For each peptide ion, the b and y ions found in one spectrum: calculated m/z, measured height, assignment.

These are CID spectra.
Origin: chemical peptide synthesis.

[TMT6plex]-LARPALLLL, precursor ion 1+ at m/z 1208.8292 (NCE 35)
[343.254, 5] <b1>, [414.291, 15] <b2>, [542.391, 5] <y5>,
[570.393, 48] <b3>, [639.444, 6] <y6>, [667.445, 2] <b4>,
[738.482, 9] <b5>, [795.545, 6] <y7>, [851.566, 15] <b6>,
[866.582, 16] <y8>, [964.651, 41] <b7>, [1077.735, 100] <b8>

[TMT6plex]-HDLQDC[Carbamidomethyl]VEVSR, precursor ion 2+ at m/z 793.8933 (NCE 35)
[262.151, 2] <y2>, [361.219, 14] <y3>, [367.229, 18] <b1>,
[419.716, 5] <b5²⁺>, [482.256, 73] <b2>, [490.262, 5] <y4>,
[499.732, 11] <b6²⁺>, [549.266, 5] <b7²⁺>, [589.330, 3] <y5>,
[595.340, 15] <b3>, [613.787, 22] <b8²⁺>, [663.321, 3] <b9²⁺>,
[706.838, 3] <b10²⁺>, [723.399, 17] <b4>, [749.361, 100] <y6>,
[838.426, 97] <b5>, [864.388, 13] <y7>, [992.447, 12] <y8>,
[998.456, 6] <b6>, [1097.525, 9] <b7>, [1105.531, 65] <y9>,
[1220.558, 32] <y10>, [1226.567, 21] <b8>, [1325.636, 5] <b9>,
[1412.668, 6] <b10>

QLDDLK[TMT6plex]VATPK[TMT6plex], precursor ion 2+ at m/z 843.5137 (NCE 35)
[376.276, 25] <y1>, [471.777, 4] <b6²⁺>, [472.204, 30] <b4>,
[473.328, 2] <y2>, [585.288, 30] <b5>, [665.429, 6] <y8²⁺>,
[779.484, 100] <y10²⁺>, [1101.740, 4] <y6>, [1214.824, 2] <y7>,
[1310.752, 3] <b10>, [1329.851, 4] <y8>

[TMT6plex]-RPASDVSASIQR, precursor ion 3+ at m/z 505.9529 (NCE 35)
[175.119, 9] <y1>, [193.639, 1] <b1²⁺>, [277.684, 2] <b3²⁺>,
[303.178, 3] <y2>, [321.200, 2] <b4²⁺>, [378.714, 100] <b5²⁺>,
[380.719, 1] <y7²⁺>, [386.271, 3] <b1>, [416.262, 3] <y3>,
[428.248, 11] <b6²⁺>, [471.764, 12] <b7²⁺>, [483.324, 9] <b2>,
[550.799, 17] <b9²⁺>, [554.361, 2] <b3>, [565.794, 4] <y11²⁺>,
[574.331, 14] <y5>, [607.341, 12] <b10²⁺>, [661.363, 19] <y6>,
[671.370, 30] <b11²⁺>, [756.420, 2] <b5>, [760.431, 30] <y7>,
[875.458, 1] <y8>, [1100.590, 2] <b9>

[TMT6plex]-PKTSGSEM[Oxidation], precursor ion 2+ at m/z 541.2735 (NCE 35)
[166.053, 16] <y1>, [295.096, 9] <y2>, [322.202, 1] <b4²⁺>,
[327.223, 3] <b1>, [350.713, 3] <b5²⁺>, [378.166, 10] <y7²⁺>,
[382.128, 9] <y3>, [394.229, 9] <b6²⁺>, [439.149, 9] <y4>,
[455.318, 29] <b2>, [458.750, 100] <b7²⁺>, [526.181, 31] <y5>,
[556.366, 15] <b3>, [627.229, 22] <y6>, [643.398, 18] <b4>,
[700.419, 16] <b5>, [787.451, 34] <b6>, [916.494, 53] <b7>